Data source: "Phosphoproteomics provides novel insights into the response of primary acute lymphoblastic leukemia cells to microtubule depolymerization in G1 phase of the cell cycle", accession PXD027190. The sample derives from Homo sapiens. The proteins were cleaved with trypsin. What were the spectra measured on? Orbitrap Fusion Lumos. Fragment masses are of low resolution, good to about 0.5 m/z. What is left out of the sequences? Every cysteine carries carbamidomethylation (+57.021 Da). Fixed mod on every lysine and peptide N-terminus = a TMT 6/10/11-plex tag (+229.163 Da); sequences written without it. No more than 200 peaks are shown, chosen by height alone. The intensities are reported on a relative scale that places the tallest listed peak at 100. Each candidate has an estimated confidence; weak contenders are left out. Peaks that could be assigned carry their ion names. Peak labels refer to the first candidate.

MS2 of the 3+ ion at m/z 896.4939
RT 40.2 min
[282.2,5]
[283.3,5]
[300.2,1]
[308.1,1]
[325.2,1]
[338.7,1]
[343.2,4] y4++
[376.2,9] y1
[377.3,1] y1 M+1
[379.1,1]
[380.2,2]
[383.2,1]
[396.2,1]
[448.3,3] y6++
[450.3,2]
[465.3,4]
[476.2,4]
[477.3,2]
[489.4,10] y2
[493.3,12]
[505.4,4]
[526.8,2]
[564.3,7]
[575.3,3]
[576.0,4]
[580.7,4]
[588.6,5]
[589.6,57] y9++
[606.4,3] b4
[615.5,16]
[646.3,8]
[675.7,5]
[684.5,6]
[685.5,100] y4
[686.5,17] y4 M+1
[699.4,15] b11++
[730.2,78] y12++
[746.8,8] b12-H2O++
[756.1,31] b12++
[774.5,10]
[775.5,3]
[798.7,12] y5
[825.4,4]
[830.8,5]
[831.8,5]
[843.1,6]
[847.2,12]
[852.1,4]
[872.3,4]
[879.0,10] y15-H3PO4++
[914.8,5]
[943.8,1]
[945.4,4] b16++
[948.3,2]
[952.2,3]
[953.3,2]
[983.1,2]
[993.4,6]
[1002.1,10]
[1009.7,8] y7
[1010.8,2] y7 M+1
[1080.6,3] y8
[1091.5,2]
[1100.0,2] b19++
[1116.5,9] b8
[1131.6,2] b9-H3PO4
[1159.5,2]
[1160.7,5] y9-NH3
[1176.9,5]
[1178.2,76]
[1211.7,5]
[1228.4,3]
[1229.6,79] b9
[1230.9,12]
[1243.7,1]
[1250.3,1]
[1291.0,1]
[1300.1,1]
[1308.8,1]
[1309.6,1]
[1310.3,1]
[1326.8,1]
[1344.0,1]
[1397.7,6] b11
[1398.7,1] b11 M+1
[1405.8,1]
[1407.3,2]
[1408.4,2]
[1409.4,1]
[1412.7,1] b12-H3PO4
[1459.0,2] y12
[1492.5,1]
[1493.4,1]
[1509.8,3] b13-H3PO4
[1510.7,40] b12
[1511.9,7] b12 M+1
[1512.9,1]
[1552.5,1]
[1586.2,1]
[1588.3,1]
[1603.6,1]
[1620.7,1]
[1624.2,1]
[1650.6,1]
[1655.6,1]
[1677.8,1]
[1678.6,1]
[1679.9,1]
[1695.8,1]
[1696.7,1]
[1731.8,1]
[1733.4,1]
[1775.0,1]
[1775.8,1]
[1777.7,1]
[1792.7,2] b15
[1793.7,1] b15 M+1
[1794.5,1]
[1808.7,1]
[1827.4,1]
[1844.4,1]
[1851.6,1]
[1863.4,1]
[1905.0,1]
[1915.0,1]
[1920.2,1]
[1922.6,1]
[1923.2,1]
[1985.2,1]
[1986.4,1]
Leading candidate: TSSTDLS(+79.97)DIPALPANPIPVIK
Est. probability: 55%
Competing matches: TS(+79.97)STDLSDIPALPANPIPVIK 20%; TSS(+79.97)TDLSDIPALPANPIPVIK 15%
Organism: Homo sapiens